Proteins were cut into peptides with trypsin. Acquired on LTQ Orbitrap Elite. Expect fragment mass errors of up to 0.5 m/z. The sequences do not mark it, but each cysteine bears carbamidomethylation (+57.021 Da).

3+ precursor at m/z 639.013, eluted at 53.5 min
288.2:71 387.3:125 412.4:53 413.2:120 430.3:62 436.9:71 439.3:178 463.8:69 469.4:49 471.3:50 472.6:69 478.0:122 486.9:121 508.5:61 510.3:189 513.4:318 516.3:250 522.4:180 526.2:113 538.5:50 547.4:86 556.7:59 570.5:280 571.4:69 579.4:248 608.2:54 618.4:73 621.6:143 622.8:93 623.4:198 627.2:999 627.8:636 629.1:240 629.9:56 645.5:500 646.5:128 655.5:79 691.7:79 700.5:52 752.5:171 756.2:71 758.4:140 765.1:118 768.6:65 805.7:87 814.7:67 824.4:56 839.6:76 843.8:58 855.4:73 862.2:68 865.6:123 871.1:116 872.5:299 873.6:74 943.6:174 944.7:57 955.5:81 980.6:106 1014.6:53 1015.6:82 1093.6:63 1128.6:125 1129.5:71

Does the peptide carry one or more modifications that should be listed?
No reportable modification.

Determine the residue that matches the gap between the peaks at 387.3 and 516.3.
The gap is 129.0, which matches glutamate (E), residue mass 129.0.

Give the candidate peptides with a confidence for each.
QTGRLESSLANIEEVLR
How sure: high

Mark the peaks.
288.2 -> y2, 387.3 -> y3, 516.3 -> y4, 645.5 -> y5, 758.4 -> y6, 872.5 -> y7, 436.9 -> y7++, 943.6 -> y8, 430.3 -> b8++, 486.9 -> b9++, 522.4 -> b10++, 579.4 -> b11++, 700.5 -> b13++, 765.1 -> b14++, 871.1 -> b16++, 855.4 -> y7-NH3, 955.5 -> b9-NH3, 478.0 -> b9-H2O++, 513.4 -> b10-H2O++, 570.5 -> b11-H2O++, 805.7 -> b15-H2O++, 646.5 -> y5 M+1, 873.6 -> y7 M+1, 944.7 -> y8 M+1

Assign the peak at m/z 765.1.
m/z 765.1 corresponds to b14++, i.e. the first 14 residues (QTGRLESSLANIEE), charge 2+.

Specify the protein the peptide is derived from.
Tetratricopeptide repeat (Tb06.4F7.470, Q585Z1), residues 180 to 196.

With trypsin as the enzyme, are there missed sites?
1, C-terminal to R4.